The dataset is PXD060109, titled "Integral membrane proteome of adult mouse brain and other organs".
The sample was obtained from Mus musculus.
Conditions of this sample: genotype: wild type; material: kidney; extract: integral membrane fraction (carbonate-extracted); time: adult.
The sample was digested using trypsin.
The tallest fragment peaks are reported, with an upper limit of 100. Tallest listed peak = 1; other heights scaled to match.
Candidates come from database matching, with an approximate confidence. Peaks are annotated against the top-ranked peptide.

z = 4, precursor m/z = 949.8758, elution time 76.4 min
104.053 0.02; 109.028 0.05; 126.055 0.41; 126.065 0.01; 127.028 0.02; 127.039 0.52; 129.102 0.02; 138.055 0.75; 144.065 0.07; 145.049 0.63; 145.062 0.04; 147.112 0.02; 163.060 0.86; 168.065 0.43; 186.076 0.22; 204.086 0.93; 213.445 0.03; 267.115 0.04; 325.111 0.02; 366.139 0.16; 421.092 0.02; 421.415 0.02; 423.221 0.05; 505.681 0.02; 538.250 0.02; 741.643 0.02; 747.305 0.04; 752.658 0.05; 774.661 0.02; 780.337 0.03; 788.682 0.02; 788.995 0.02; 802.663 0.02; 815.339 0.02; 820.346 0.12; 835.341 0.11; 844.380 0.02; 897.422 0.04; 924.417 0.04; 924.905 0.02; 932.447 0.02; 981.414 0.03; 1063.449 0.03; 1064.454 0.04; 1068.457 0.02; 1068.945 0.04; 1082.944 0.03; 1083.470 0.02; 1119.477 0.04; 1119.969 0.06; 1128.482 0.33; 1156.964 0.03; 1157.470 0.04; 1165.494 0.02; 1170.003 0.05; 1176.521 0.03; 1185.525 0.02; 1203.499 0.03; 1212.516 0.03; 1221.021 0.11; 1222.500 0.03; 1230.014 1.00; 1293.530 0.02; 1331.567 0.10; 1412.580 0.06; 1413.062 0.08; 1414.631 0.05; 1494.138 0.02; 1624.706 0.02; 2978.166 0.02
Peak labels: [(147.112, "y1 +K"), (423.221, "y3 +FE"), (538.250, "y4 +D"), (835.341, "y6 +HC(+57.02)"), (1063.449, "y8 +LD"), (1176.521, "y9 +L"), (1414.631, "y11 +HT"), (844.380, "y14^2 +TAT"), (924.417, "y15^2 +C(+57.02)"), (981.414, "y16^2 +N"), (129.102, "y1-H2O"), (267.115, "a2"), (138.055, "HexNAc fragment oxonium"), (144.065, "HexNAc fragment oxonium"), (168.065, "HexNAc-2H2O oxonium"), (186.076, "HexNAc-H2O oxonium"), (204.086, "HexNAc oxonium"), (366.139, "HexHexNAc oxonium"), (747.305, "Y4^4"), (752.658, "Y0^3"), (820.346, "Y1^3"), (1128.482, "Y0^2"), (1230.014, "Y1^2"), (1331.567, "Y2^2"), (1412.580, "Y3^2"), (104.053, "imm M")]
Sequence: MYN(+1540.53)C(+57.02)TATHTLLDHC(+57.02)DFEK
Match probability: 90%
Modified residues: an N-glycan of composition HexNAc2Hex7 on N3, carbamidomethylation on C4 and carbamidomethylation on C14; Elemental formula: C153H238N28O77S3; Calculated mass: 3795.4731 Da; Precursor mass error: +0.3 ppm; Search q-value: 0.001; Species: Mus musculus; Neutral mass: 3795.474 Da